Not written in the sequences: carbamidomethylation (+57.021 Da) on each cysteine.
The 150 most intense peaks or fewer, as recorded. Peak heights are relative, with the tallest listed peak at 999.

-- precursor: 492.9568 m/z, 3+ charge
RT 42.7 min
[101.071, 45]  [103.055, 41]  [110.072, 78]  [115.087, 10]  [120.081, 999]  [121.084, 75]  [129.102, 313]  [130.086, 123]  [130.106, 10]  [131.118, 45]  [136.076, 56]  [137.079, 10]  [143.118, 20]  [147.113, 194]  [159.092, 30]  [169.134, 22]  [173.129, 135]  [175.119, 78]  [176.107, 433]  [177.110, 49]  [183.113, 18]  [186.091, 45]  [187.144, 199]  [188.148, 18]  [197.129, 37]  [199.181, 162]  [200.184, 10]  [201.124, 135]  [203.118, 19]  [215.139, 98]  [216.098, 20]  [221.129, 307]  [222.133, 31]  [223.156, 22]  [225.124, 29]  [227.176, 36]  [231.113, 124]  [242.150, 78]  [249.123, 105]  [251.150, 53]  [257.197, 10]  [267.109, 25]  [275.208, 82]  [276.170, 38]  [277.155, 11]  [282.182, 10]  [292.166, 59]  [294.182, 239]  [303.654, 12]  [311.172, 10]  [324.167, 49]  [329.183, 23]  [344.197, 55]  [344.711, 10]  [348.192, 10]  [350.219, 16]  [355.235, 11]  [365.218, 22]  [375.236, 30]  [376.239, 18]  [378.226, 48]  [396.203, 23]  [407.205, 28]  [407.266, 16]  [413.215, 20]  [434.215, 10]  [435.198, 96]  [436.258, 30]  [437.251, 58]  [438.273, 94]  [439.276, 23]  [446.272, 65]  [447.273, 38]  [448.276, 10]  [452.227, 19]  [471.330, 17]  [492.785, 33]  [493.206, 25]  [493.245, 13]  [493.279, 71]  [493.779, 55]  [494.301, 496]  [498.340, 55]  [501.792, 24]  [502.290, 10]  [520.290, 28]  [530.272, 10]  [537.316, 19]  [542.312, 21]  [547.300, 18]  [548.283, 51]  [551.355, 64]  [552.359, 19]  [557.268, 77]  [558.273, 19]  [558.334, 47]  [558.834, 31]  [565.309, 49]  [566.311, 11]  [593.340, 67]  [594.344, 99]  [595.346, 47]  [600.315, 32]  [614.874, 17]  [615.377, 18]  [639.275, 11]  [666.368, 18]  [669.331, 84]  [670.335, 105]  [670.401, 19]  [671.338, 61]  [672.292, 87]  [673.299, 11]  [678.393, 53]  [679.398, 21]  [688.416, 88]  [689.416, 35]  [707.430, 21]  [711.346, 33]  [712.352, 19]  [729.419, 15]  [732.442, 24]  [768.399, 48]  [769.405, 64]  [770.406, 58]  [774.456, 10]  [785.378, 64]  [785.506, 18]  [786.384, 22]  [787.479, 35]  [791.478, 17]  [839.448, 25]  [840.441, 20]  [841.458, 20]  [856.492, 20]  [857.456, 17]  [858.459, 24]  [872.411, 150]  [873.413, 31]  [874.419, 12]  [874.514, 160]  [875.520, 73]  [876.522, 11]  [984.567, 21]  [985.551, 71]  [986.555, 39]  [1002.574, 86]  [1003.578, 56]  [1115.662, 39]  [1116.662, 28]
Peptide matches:
  FTLLQSVHIYKK [confident, 99%]
Modified residues: none; Formula: C71H113N17O17; Mass error: -1.0 ppm; Explained intensity: 43%; Source protein: Small ribosomal subunit protein uS10m (MRPS10, P82664); Position in protein: 118-129; Taxon: Homo sapiens
Matched peaks:
ion	m/z
y1	147.11
y2	275.21
y3	438.27
y4	551.36
y5	688.42
y5(2+)	344.71
y6	787.48
y7	874.51
y8	1002.57
y8(2+)	501.79
y9	1115.66
y9(2+)	558.33
y10(2+)	614.87
b2	249.12
y1-H2O	129.10
y1-NH3	130.09
y2-H2O	257.20
y8-H2O	984.57
y8-NH3	985.55
b2-H2O	231.11
b3-H2O	344.20
a2	221.13
internal LQS-H2O	311.17
internal SVH	324.17
internal LQS	329.18
internal VHI	350.22
internal LLQ	355.24
internal SVHI	437.25
internal QSVH	452.23
internal HIYK	542.31
imm Q	101.07
imm H	110.07
imm F	120.08
imm Y	136.08
imm F+i	121.08
y1-H2O+i	130.11
imm Y+i	137.08
a2+i	222.13
y3+i	439.28
y8(2+)+i	502.29
y4+i	552.36
y9(2+)+i	558.83
y10(2+)+i	615.38
y5+i	689.42
y7+i	875.52
y7+2i	876.52
y8-NH3+i	986.56
y8+i	1003.58
y9+i	1116.66
Looks chimeric with: TQRPADVIFATVR, charge 3, m/z 491.94; its peaks: y1 175.12, y3 375.24, y4 446.27, y5 593.34, b6 669.33, b7 768.40

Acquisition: Sample conditions: material: SDS-PAGE gel band of immunoprecipitate; treatment: immunoprecipitation with monoclonal antibody; extract: antibody pull-down, in-gel digest. Protease: trypsin. MS2 fragmentation method: HCD.